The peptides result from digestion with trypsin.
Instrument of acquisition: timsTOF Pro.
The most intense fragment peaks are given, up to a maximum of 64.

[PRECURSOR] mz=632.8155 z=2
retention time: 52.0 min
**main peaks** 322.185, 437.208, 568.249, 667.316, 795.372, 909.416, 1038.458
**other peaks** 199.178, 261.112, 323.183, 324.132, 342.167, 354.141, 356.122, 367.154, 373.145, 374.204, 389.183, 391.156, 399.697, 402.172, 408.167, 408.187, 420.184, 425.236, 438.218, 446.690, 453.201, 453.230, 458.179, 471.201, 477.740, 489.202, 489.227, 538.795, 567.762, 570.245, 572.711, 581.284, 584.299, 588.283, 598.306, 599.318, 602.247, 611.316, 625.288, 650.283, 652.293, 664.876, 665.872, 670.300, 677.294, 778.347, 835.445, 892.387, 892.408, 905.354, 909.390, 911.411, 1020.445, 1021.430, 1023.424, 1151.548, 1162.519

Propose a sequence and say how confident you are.
IIENQVMDFR
Est. probability: 0.99

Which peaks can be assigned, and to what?
a2 199.178; y2 322.185; y6-18(2+) 389.183; y3-17 420.184; y3 437.208; b4-17 453.230; y9-17(2+) 567.762; y4 568.249; b5-17 581.284; y5-17 650.283; y5 667.316; y6-17 778.347; y6 795.372; y7-17 892.387; y7 909.416; y8-18 1020.445; y8-17 1021.430; y8 1038.458; y9 1151.548

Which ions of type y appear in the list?
y2, y3, y4, y5, y6, y7, y8 and y9.

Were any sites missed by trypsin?
None were missed.

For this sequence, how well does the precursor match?
Against the calculated m/z of 632.8214, the error is -9.3 ppm.